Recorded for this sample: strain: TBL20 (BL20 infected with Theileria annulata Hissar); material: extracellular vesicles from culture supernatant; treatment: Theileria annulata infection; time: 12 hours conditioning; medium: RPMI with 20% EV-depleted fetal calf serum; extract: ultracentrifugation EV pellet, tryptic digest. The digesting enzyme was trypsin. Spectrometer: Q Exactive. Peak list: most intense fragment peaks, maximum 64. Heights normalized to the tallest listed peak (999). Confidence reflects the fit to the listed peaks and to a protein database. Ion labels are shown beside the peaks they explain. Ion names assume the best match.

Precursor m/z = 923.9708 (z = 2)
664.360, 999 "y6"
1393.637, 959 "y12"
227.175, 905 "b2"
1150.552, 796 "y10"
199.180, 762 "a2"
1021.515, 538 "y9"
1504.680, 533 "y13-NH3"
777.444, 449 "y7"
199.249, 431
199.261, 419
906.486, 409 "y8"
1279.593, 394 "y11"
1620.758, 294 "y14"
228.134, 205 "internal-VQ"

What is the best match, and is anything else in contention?
ILVQNEEDEISTTVTR
Posterior probability: 99%

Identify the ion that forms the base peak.
m/z: 664.360 | Ion: y6 | Description: the last 6 residues (STTVTR), charge 1+

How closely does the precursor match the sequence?
The calculated m/z equals 923.9733; accordingly, the error equals -2.7 ppm.